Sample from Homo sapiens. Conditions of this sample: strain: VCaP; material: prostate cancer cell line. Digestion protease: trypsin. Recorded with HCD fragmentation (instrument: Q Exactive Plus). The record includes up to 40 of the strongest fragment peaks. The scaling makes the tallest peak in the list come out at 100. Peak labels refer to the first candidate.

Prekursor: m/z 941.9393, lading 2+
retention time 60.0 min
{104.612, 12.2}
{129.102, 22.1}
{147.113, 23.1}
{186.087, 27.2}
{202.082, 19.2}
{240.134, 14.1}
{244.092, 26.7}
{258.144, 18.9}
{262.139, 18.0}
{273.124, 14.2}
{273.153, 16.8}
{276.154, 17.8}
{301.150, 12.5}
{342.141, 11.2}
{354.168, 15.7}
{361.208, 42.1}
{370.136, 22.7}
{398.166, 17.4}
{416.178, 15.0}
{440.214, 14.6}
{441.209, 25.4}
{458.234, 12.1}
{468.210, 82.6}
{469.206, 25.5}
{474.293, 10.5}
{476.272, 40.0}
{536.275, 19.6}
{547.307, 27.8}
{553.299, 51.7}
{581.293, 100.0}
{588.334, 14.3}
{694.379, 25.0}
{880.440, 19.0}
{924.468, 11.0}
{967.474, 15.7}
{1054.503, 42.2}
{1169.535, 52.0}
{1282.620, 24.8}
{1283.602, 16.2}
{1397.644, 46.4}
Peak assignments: 147.113 y_1+ | 276.154 y_2+ | 476.272 y_4+ | 547.307 y_5+ | 694.379 y_6+ | 880.440 y_8+ | 967.474 y_9+ | 1054.503 y_10+ | 1169.535 y_11+ | 1282.620 y_12+ | 1397.644 y_13+ | 186.087 b_2+ | 273.124 b_3+ | 129.102 y_1-H2O+ | 258.144 y_2-H2O+ | 370.136 b_5-NH3+ | 469.206 b_6-NH3+ | 202.082 int NS | 301.150 int SGGV
Top hit: ANSGGVDLDSSGEFASIEK (confident)
Mods: none
Theoretical neutral mass: 1881.8592 Da
Matched intensity: 48%
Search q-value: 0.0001
Source protein: Ras-responsive element-binding protein 1 (RREB1, Q92766)
Position in protein: 1165-1183
Organism: Homo sapiens
Order not fixed by the main ion series: A1-N2, G4-V6, G12-E13, S16-I17